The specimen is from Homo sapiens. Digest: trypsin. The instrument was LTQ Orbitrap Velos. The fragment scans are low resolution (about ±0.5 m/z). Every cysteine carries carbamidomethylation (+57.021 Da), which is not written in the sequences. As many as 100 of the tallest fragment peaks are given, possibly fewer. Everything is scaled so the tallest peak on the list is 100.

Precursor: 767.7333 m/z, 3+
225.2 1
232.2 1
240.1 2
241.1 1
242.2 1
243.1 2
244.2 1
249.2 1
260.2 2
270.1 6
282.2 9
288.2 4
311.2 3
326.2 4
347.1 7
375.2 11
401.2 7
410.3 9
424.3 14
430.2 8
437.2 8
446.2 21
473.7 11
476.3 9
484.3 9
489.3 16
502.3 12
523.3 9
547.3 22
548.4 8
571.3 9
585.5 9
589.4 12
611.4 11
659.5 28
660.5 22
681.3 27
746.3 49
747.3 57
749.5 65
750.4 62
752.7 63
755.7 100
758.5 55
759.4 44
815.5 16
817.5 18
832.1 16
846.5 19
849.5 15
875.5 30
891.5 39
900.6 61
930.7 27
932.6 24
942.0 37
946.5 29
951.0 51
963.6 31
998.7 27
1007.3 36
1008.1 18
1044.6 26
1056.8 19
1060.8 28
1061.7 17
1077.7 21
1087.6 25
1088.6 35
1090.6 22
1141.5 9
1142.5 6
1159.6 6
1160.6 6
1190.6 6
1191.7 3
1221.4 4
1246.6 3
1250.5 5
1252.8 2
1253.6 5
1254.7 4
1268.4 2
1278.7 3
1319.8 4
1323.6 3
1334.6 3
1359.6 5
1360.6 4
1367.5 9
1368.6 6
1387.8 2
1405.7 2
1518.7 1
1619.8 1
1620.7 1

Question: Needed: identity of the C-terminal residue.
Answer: It is arginine (R).

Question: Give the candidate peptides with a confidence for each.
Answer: STVLTPMFVETQASQGTLQTR[Label:13C(6)], 99%

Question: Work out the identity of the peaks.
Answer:
900.6	y16 2+
747.3	b14 2+
951.0	y17 2+
891.5	y16-H2O 2+
942.0	y17-H2O 2+
1007.3	y18 2+
946.5	b18 2+
681.3	y6
998.7	y18-H2O 2+
1087.6	b10-H2O
849.5	a8
502.3	b5
571.3	a6
484.3	b5-H2O or y9 2+
523.3	y4
410.3	y3
282.2	y2
401.2	b4
270.1	b3-H2O
288.2	b3
1334.6	b12
1405.7	b13

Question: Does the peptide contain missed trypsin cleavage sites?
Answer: No, none.

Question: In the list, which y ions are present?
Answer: y2, y3, y4, y6, y16, y17 and y18.